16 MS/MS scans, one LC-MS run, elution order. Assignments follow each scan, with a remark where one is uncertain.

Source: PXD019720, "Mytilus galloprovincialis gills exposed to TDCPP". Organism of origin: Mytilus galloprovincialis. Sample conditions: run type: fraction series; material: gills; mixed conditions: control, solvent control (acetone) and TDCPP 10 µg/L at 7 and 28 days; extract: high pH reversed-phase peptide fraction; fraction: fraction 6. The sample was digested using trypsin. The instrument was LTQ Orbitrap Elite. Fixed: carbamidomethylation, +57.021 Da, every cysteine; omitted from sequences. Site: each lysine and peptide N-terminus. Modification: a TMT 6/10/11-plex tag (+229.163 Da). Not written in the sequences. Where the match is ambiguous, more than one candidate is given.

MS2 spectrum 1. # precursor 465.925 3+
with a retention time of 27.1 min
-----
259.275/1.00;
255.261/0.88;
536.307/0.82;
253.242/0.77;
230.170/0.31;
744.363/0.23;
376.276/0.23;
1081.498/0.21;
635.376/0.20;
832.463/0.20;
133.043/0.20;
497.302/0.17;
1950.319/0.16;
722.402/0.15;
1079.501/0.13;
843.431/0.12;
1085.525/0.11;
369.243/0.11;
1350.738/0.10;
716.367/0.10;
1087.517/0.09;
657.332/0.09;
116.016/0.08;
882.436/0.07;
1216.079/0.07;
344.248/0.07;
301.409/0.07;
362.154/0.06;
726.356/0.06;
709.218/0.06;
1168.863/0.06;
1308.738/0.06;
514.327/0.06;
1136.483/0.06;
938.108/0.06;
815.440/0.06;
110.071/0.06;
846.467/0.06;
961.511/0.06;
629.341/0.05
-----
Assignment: RQCSVCK (probable)
Assigned peaks: {"133.043": "imm C(cam)", "230.170": "intact tag", "376.276": "y_1", "497.302": "b_2-NH3", "514.327": "b_2", "536.307": "y_2", "635.376": "y_3", "657.332": "b_3-NH3", "722.402": "y_4", "744.363": "b_4-NH3", "843.431": "b_5-NH3", "882.436": "y_5"}

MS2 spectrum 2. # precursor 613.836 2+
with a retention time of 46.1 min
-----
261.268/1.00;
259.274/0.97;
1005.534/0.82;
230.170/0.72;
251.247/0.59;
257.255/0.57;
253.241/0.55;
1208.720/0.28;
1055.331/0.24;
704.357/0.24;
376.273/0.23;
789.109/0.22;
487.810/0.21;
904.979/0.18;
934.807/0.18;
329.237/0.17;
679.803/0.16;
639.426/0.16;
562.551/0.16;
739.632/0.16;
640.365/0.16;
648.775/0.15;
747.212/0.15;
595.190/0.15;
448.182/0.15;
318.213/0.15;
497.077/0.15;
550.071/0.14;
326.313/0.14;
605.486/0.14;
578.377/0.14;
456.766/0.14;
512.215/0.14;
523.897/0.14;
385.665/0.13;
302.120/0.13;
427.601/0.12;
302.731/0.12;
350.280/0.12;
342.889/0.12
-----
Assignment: no confident match

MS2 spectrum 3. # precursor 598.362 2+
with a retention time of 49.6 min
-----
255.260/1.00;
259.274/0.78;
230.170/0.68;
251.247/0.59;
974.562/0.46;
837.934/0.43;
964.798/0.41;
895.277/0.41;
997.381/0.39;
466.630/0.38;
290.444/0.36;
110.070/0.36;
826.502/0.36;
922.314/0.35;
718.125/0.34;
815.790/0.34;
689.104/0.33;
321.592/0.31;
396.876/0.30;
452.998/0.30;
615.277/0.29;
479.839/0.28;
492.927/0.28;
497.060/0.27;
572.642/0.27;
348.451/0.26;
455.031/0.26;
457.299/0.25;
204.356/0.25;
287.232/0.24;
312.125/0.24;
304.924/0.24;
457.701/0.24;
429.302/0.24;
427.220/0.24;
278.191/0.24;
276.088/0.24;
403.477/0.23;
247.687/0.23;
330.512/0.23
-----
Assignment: no confident match

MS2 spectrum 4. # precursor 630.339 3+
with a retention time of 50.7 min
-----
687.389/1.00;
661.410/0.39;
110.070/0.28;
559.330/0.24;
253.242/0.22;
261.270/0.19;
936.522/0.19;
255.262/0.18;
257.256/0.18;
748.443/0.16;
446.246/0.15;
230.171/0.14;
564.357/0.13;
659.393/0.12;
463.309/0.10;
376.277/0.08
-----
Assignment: SELQHESTSPTSK (confident)
Assigned peaks: {"110.070": "imm H", "230.171": "intact tag", "376.277": "y_1", "446.246": "b_2", "463.309": "y_2", "559.330": "b_3", "564.357": "y_3", "659.393": "a_4", "661.410": "y_4", "687.389": "b_4", "748.443": "y_5", "936.522": "y_7"}

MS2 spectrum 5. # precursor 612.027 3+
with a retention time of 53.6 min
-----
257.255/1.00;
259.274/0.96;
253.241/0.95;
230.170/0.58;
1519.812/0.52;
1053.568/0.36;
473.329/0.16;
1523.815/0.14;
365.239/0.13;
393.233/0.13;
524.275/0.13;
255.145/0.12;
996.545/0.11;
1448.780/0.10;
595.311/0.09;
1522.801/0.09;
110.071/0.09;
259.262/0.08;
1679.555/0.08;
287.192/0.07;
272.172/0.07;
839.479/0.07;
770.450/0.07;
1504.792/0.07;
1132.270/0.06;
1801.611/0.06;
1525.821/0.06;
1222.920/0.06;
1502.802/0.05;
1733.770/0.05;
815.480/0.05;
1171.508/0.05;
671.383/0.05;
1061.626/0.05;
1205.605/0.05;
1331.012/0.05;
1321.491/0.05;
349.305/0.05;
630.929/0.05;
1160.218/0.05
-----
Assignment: GHKGPEVTALNPR (probable)
Assigned peaks: {"110.071": "imm H", "230.170": "intact tag", "255.145": "y_2-NH3", "272.172": "y_2", "287.192": "b_1", "671.383": "y_6", "770.450": "y_7", "996.545": "y_9", "1053.568": "y_10"}

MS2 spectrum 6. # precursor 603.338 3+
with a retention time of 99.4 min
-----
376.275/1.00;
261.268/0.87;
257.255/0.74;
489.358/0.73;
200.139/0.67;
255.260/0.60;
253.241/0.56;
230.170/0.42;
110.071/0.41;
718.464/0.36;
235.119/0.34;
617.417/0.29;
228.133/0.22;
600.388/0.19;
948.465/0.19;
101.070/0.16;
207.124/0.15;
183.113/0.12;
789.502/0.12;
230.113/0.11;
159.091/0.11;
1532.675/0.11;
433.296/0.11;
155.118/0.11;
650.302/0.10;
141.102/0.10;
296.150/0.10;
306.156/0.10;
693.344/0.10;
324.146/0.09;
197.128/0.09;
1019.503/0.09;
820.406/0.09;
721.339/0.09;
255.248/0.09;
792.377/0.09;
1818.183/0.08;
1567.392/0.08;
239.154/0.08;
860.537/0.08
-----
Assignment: no peptide assigned

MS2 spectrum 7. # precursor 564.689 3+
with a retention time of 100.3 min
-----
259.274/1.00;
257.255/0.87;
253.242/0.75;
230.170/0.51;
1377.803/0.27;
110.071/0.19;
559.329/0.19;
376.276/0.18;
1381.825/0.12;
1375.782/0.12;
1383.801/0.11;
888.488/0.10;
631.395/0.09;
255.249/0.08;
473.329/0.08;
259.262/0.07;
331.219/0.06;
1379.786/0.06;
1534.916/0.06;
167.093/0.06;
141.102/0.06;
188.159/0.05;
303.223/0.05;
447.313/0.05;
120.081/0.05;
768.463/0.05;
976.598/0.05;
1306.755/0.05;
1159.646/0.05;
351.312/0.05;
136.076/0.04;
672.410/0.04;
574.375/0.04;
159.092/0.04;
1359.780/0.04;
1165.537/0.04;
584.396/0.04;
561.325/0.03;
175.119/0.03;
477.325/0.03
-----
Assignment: TLDLTDKAK (probable)
Assigned peaks: {"230.170": "intact tag", "303.223": "a_1", "331.219": "b_1", "376.276": "y_1", "447.313": "y_2", "559.329": "b_3", "672.410": "b_4", "888.488": "b_6"}

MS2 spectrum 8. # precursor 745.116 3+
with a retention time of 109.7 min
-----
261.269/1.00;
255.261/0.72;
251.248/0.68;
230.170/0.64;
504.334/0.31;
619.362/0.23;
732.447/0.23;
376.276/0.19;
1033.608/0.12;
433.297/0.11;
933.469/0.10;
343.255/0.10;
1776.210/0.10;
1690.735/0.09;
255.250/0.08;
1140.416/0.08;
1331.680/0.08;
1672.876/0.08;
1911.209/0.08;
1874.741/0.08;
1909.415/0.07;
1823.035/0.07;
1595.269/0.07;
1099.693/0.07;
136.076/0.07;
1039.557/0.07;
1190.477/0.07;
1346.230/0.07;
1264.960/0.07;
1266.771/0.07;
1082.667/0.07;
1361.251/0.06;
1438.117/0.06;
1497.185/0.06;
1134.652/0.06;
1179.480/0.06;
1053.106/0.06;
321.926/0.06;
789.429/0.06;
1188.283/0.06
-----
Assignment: LKVNGETSTIIDQK (probable)
Assigned peaks: {"230.170": "intact tag", "343.255": "b_1", "376.276": "y_1", "504.334": "y_2", "619.362": "y_3", "732.447": "y_4", "1033.608": "y_7", "1082.667": "b_6-NH3", "1099.693": "b_6", "1134.652": "y_8"}

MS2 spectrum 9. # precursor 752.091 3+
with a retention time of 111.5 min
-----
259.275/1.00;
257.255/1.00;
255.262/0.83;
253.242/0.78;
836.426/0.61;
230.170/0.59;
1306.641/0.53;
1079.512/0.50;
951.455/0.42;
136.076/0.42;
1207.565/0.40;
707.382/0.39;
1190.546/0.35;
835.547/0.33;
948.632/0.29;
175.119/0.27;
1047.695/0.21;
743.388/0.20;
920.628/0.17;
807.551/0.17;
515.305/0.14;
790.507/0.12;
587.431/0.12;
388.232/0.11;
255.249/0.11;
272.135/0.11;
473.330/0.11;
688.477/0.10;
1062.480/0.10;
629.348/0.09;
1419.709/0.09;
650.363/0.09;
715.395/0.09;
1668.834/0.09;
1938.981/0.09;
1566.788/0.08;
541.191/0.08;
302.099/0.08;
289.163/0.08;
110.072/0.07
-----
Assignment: KTFIVQQDEGYVVNR (confident)
Assigned peaks: {"136.076": "imm Y", "175.119": "y_1", "230.170": "intact tag", "272.135": "y_2-NH3", "289.163": "y_2", "302.099": "DEG internal", "388.232": "y_3", "587.431": "b_1", "650.363": "y_5", "688.477": "b_2", "707.382": "y_6", "807.551": "a_3", "835.547": "b_3", "836.426": "y_7", "920.628": "a_4", "948.632": "b_4", "951.455": "y_8", "1047.695": "b_5", "1062.480": "y_9-NH3", "1079.512": "y_9", "1190.546": "y_10-NH3", "1207.565": "y_10", "1306.641": "y_11", "1419.709": "y_12", "1566.788": "y_13"}

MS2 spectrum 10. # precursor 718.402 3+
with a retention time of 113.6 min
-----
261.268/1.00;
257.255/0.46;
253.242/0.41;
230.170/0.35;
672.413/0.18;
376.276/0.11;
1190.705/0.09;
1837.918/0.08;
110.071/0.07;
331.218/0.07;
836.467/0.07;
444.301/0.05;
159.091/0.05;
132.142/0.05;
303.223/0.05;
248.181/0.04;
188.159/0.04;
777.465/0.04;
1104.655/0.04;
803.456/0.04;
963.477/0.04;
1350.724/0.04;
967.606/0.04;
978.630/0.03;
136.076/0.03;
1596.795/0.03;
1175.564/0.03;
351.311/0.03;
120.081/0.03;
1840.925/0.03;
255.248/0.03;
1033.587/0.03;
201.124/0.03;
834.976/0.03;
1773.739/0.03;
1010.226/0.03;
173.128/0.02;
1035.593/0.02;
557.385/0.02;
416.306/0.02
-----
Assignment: no confident match

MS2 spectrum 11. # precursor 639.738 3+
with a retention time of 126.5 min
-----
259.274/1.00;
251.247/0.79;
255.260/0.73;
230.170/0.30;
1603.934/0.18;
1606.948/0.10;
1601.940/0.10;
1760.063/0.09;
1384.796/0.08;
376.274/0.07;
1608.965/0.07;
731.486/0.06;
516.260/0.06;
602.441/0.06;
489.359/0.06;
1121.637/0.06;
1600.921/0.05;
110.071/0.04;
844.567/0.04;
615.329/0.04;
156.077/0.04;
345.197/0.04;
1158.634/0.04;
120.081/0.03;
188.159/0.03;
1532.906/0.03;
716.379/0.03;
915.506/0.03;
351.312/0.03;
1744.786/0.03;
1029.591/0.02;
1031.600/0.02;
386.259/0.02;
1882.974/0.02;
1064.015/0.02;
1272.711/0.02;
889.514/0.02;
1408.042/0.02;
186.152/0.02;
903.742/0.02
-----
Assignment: DGNVTKLELLK (probable)
Assigned peaks: {"230.170": "intact tag", "345.197": "b_1", "376.274": "y_1", "489.359": "y_2", "516.260": "b_3", "602.441": "y_3", "615.329": "b_4", "716.379": "b_5", "731.486": "y_4", "844.567": "y_5"}

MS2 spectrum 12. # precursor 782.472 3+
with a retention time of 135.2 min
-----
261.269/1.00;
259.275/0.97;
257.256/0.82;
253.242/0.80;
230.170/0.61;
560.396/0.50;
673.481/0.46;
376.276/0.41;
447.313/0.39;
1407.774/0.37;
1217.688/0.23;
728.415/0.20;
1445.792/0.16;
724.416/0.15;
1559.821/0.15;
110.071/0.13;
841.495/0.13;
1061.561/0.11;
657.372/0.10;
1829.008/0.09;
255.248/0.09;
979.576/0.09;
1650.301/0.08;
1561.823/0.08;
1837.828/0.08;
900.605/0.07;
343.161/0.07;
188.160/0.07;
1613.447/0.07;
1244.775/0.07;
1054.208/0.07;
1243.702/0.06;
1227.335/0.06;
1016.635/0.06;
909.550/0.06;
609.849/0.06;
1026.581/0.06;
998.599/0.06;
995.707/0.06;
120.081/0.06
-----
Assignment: SKGGVTGGDIDNILIAK (probable)
Assigned peaks: {"230.170": "intact tag", "343.161": "IDN internal", "376.276": "y_1", "447.313": "y_2", "560.396": "y_3", "657.372": "b_10-NH3++", "673.481": "y_4", "900.605": "y_6", "998.599": "y_7-NH3", "1217.688": "b_9", "1445.792": "b_11"}

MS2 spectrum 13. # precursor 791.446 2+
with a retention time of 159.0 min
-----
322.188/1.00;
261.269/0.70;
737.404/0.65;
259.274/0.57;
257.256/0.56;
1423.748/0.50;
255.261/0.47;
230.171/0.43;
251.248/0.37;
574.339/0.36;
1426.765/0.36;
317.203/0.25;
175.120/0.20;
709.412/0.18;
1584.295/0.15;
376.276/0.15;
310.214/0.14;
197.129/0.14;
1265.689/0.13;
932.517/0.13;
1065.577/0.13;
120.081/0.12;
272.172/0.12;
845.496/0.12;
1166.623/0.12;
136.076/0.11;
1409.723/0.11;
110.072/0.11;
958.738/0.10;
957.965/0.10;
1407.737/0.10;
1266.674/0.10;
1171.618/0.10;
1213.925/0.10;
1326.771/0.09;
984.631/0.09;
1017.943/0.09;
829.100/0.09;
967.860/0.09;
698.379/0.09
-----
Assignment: SVTGYPVLVDFR (probable)
Assigned peaks: {"120.081": "imm F", "136.076": "imm Y", "175.120": "y_1", "230.171": "intact tag", "310.214": "PVL internal", "317.203": "b_1", "322.188": "y_2", "574.339": "b_4", "709.412": "a_5", "737.404": "b_5", "845.496": "y_7", "1065.577": "y_9", "1166.623": "y_10", "1265.689": "y_11"}

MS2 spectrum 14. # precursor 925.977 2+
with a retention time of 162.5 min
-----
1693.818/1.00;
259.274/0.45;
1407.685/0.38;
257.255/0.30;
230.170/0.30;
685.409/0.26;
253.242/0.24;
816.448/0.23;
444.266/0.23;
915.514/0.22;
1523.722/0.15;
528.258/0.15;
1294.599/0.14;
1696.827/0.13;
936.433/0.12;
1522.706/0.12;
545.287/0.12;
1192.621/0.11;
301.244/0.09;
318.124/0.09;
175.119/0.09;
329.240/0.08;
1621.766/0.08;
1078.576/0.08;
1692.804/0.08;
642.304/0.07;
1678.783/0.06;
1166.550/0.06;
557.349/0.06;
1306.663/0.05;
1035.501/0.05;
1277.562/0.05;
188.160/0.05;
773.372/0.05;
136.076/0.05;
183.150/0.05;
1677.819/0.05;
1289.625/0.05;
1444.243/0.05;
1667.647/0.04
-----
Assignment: VDLQMVYNNPLCR (confident)
Assigned peaks: {"136.076": "imm Y", "175.119": "y_1", "230.170": "intact tag", "301.244": "a_1", "318.124": "y_2-NH3", "329.240": "b_1", "444.266": "b_2", "528.258": "y_4-NH3", "545.287": "y_4", "557.349": "b_3", "642.304": "y_5-NH3", "685.409": "b_4", "773.372": "y_6", "816.448": "b_5", "915.514": "b_6", "936.433": "y_7", "1035.501": "y_8", "1078.576": "b_7", "1166.550": "y_9", "1192.621": "b_8", "1277.562": "y_10-NH3", "1289.625": "b_9-NH3", "1294.599": "y_10", "1306.663": "b_9", "1407.685": "y_11", "1522.706": "y_12"}

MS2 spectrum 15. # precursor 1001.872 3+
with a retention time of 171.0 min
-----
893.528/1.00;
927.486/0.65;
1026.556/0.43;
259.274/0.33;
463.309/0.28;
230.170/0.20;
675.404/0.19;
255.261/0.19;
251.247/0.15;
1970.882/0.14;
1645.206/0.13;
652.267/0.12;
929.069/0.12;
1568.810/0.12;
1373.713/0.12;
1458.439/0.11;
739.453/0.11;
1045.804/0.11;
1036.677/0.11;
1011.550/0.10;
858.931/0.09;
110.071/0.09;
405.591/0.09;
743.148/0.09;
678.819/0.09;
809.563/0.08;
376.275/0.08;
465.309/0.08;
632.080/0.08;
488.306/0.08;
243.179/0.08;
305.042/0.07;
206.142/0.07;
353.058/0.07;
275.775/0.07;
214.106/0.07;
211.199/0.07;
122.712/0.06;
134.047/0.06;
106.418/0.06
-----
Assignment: VAQFHDVPLLSNETGCLPGYISK (probable)
Assigned peaks: {"110.071": "imm H", "230.170": "intact tag", "376.275": "y_1", "463.309": "y_2", "675.404": "b_4", "739.453": "y_4", "893.528": "y_6", "927.486": "b_6", "1026.556": "b_7"}

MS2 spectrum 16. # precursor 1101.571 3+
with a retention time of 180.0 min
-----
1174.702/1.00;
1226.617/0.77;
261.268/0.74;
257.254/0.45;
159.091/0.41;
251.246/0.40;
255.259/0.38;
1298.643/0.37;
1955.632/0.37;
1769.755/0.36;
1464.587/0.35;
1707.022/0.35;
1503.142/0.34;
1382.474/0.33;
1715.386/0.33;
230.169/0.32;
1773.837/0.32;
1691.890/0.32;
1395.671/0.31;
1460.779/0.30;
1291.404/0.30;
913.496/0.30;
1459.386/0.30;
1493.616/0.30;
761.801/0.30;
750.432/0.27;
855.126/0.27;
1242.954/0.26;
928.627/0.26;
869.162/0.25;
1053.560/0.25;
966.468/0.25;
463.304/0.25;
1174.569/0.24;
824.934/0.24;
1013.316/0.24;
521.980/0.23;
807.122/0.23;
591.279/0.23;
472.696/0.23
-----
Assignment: YKPEVVWSDGAWEAPDTYWTSK (possible)
Assigned peaks: {"159.091": "imm W", "230.169": "intact tag", "463.304": "y_2", "750.432": "y_4", "913.496": "y_5", "1174.702": "b_6", "1226.617": "y_8"}